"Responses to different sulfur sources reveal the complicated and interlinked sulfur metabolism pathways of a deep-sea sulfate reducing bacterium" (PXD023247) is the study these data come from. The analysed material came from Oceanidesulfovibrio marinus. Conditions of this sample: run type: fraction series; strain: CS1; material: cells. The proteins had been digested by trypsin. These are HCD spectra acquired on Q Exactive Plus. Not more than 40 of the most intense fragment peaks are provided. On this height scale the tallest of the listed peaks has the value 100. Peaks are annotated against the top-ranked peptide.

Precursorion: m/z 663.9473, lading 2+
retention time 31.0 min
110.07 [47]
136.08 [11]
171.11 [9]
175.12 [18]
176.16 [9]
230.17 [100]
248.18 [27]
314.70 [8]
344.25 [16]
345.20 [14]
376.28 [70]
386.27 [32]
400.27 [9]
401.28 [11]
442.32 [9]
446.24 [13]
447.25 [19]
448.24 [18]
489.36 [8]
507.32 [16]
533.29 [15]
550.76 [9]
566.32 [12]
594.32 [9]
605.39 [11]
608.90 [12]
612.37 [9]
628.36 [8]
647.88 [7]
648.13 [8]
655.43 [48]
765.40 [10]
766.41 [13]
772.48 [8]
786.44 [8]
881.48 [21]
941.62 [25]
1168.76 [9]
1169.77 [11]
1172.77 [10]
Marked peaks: 376.28 is y1+ +K[TMT6plex], 489.36 is y2+ +I, 941.62 is y6+, 386.27 is b1+ +[TMT6plex]-R, 612.37 is b3+ +PE, 655.43 is precursor-NH3++, 230.17 is tag ion
Assignment: [TMT6plex]-RPELLIK[TMT6plex]
Match confidence: fairly high, 95%
Modifications: a TMT 6/10/11-plex tag on the N-terminus and a TMT 6/10/11-plex tag on K7; Calculated mass: 1325.8801 Da; Mass error: -0.0 ppm; Bond coverage: 4 of 6; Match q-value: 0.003; Order not fixed by the main ion series: P2-E3